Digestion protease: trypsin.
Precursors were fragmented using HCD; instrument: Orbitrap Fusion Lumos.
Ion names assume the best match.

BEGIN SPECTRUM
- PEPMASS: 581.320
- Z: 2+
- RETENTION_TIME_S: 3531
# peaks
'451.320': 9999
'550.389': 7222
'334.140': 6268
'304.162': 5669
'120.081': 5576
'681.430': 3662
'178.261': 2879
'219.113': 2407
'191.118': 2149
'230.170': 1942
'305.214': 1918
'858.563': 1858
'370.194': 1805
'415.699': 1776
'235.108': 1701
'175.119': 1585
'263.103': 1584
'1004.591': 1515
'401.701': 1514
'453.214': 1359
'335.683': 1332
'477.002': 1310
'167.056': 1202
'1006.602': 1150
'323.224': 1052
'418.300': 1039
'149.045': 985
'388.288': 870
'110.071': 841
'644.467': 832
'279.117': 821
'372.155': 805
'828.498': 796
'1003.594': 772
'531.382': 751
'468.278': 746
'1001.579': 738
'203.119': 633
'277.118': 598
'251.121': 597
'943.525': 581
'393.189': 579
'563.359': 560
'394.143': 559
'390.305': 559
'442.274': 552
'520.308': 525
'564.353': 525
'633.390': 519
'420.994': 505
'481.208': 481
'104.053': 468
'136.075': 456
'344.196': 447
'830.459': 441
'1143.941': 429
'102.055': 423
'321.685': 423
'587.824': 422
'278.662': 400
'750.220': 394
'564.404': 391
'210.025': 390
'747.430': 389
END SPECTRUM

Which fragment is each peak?
y1 +K[TMTpro]: 451.320
y2 +V: 550.389
y3 +M: 681.430
y4 +F: 828.498
y5 +D: 943.525
b2 +FA: 219.113
b3 +D: 334.140
b4 +F: 481.208
a2: 191.118
a4: 453.214
DF-CO internal: 235.108
FM-CO internal: 251.121
DF internal: 263.103
FM internal: 279.117
DFM internal: 394.143
imm(M): 104.053
imm(F): 120.081
intact tag: 305.214

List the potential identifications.
FADFMVK[TMTpro] (fairly confident)

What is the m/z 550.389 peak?
You are looking at y2 at m/z 550.389, which corresponds to the last 2 residues (VK), charge 1+.